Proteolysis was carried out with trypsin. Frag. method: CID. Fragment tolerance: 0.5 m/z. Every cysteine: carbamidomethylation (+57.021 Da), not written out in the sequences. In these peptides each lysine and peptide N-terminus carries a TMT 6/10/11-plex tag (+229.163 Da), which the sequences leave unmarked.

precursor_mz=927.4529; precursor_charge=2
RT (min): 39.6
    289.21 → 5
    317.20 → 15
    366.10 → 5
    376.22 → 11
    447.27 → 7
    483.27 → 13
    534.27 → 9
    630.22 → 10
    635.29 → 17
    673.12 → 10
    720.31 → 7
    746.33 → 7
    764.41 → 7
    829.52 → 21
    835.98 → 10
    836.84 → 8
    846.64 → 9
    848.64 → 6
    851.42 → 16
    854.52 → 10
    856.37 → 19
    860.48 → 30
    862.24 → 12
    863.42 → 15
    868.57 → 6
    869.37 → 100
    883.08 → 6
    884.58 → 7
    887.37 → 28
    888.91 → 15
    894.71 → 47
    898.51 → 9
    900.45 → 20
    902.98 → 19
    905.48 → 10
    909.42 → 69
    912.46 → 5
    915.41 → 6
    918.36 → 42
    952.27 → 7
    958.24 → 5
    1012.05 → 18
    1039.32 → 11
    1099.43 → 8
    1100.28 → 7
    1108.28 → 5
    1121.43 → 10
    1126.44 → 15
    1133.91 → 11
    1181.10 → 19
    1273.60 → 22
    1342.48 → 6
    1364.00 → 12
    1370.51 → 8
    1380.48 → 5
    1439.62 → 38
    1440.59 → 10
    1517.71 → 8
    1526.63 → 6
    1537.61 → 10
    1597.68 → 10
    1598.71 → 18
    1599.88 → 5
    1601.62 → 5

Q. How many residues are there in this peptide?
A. The peptide has 13 residues.

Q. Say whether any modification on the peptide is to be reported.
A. Modified: yes (phosphorylation on S3).

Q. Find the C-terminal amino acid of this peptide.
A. K = lysine.

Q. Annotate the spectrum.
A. 289.21 is a(1), 317.20 is b(1), 376.22 is y(1), 447.27 is y(2), 483.27 is b(3)-H3PO4, 534.27 is y(3), 630.22 is b(4)-H3PO4, 635.29 is y(4), 720.31 is y(12)-H3PO4++, 746.33 is y(5)-H2O, 764.41 is y(5), 851.42 is y(6), 905.48 is b(7)-H3PO4, 918.36 is precursor-H2O++, 1121.43 is b(9)-H3PO4, 1126.44 is y(9), 1273.60 is y(10), 1342.48 is y(11)-H3PO4, 1380.48 is b(12)-H3PO4, 1439.62 is y(12)-H3PO4, 1440.59 is y(11), 1537.61 is y(12)

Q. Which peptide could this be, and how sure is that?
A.
- SPS[Phospho]FSSTSETSAK | 85%
- S[Phospho]PSFSSTSETSAK | 10%

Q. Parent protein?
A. Trafficking protein particle complex subunit 12 (Trappc12, Q8K2L8), residues 232 to 244.

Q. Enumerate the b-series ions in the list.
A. b1.

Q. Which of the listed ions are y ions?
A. y1, y2, y3, y4, y5, y6, y9, y10, y11 and y12.

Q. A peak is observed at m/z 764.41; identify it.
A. At m/z 764.41: y(5), corresponding to the last 5 residues (ETSAK), charge 1+.